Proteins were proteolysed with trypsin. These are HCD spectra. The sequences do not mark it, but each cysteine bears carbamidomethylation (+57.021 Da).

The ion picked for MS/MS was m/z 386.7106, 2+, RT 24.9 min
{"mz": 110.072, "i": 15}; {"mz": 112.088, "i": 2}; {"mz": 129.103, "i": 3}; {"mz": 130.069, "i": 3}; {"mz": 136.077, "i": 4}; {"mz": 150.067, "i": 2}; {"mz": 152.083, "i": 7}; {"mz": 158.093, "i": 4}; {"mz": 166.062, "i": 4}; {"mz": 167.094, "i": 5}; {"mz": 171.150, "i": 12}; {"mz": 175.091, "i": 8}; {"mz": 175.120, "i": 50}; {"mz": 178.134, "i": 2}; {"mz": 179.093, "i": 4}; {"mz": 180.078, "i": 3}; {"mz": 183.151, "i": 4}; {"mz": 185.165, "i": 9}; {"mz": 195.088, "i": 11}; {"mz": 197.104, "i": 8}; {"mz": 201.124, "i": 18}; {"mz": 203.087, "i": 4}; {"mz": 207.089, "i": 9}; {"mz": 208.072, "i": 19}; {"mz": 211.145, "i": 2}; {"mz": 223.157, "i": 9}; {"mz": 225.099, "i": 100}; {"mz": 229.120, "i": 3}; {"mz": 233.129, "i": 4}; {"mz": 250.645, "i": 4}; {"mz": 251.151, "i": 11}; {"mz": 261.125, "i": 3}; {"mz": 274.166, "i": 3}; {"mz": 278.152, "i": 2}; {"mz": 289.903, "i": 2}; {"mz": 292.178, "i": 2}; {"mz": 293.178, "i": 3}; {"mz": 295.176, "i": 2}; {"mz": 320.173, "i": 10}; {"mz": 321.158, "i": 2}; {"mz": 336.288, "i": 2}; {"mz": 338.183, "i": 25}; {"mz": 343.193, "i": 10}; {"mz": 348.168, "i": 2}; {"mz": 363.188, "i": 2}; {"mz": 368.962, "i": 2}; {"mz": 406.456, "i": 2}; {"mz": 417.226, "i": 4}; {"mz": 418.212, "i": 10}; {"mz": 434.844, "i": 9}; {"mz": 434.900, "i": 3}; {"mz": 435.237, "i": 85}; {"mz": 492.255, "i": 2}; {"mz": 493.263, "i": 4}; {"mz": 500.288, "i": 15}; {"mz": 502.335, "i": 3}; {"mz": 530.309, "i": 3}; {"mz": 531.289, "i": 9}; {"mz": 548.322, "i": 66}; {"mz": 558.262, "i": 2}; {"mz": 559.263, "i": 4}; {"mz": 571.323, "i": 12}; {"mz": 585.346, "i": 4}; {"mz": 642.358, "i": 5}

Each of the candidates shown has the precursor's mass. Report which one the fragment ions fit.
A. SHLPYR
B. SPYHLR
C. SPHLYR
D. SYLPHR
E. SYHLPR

Candidate A: SHLPYR. Matched b and y ions stand at 6 for A, 2 for B, 4 for C, 2 for D and 2 for E.

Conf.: 0.95
Assignments:
immonium H: 110.072
immonium R-NH3: 112.088
immonium Y: 136.077
y1-NH3: 158.093
y1: 175.120
int. LP-CO: 183.151
a2: 197.104
b2-H2O: 207.089
int. LP: 211.145
int. HL-CO: 223.157
b2: 225.099
int. PY-CO: 233.129
int. HL: 251.151
int. PY: 261.125
b3-H2O: 320.173
y2-NH3: 321.158
b3: 338.183
y5²⁺: 343.193
b4-H2O: 417.226
y3-NH3: 418.212
b4: 435.237
y4-H2O: 530.309
y4: 548.322